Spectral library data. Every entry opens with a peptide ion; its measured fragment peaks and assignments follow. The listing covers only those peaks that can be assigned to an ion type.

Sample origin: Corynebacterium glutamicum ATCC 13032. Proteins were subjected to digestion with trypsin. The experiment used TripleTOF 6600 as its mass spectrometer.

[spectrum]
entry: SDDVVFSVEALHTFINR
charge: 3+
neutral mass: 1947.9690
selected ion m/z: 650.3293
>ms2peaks
787.424 / 100 y6
318.097 / 90 b3
120.081 / 71 immonium F
175.118 / 70 y1
203.069 / 69 b2
971.555 / 67 y8
110.070 / 54 immonium H
900.520 / 50 y7
272.133 / 46 y2-NH3
769.429 / 44 y6-H2O
1100.572 / 43 y9
883.488 / 30 y7-NH3
1286.677 / 28 y11
549.321 / 28 y4
417.161 / 27 b4
Confidence: confident, 99%

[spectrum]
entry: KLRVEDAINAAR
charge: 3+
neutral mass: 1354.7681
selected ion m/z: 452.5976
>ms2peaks
741.425 / 100 b6
431.238 / 96 y4
724.397 / 91 b6-NH3
175.120 / 67 y1
795.436 / 43 b7-NH3
158.093 / 27 y1-NH3
102.055 / 26 immonium E
229.128 / 22 y2-NH3
317.192 / 21 y3
544.322 / 19 y5
626.401 / 15 b5
Confidence: confident, 99%

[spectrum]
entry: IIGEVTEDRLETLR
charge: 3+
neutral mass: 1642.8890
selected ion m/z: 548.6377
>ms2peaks
199.182 / 100 a2
1417.719 / 96 y12
175.121 / 64 y1
187.073 / 46 internal GE
1115.573 / 40 y9-NH3
631.376 / 34 y5
787.482 / 29 y6
1014.521 / 26 y8-NH3
389.253 / 26 y3
159.078 / 22 internal GE-CO
1231.661 / 22 y10
1530.812 / 21 y13
885.474 / 20 y7-NH3
770.449 / 20 y6-NH3
201.126 / 19 internal VT
518.298 / 19 y4
227.178 / 19 b2
102.057 / 15 immonium E
286.144 / 13 internal GEV
158.093 / 13 y1-NH3
902.511 / 12 y7
171.114 / 11 internal IG
271.180 / 11 y2-NH3
288.209 / 11 y2
1399.727 / 10 y12-H2O
183.114 / 10 internal VT-H2O
300.157 / 9 internal IGE
187.146 / 9 internal TL-CO
215.139 / 8 internal TL
502.230 / 7 internal TEDR
112.086 / 7 immonium R-NH3
Confidence: confident, 99%